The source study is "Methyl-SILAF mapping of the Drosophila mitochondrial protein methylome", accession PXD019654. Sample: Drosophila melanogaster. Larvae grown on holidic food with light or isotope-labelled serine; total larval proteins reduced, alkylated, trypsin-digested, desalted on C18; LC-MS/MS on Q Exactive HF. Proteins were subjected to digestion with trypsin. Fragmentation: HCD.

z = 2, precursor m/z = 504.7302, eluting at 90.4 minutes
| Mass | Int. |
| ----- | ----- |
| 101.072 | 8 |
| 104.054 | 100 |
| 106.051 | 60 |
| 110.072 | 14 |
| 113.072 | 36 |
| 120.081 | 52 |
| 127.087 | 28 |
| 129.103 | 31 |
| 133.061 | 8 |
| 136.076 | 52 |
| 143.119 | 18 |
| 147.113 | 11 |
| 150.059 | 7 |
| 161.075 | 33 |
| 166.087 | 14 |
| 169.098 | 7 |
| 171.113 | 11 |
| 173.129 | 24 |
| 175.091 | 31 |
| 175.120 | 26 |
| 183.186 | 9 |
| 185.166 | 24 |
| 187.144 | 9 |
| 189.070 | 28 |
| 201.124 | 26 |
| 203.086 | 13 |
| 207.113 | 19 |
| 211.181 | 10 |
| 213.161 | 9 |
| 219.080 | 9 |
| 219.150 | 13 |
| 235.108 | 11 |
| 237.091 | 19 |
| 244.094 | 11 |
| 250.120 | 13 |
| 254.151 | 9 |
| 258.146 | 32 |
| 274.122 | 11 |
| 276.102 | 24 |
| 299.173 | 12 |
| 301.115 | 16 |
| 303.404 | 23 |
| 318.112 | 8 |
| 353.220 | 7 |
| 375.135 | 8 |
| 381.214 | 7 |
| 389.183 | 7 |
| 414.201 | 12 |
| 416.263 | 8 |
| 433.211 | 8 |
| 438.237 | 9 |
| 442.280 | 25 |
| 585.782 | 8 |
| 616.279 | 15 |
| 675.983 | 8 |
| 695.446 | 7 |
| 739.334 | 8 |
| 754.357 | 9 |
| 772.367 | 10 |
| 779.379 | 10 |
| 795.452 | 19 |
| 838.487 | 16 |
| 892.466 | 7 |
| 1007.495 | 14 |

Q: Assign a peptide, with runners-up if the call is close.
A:
#1 AMDQGLVGMS (very strong)

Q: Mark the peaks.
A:
104.054	imm. M
106.051	y1
175.091	a2
276.102	y3-H2O
237.091	y2
301.115	DQG internal
616.279	b6
203.086	b2
299.173	QGL internal
414.201	DQGL internal
772.367	b8
754.357	b8-H2O
219.080	y2-H2O
318.112	b3
375.135	MDQ internal
101.072	imm. Q

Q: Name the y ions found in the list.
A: y1 and y2.

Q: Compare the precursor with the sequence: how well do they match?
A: The calculated m/z is 504.7281, so the error is +4.2 ppm.

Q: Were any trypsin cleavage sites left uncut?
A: None present.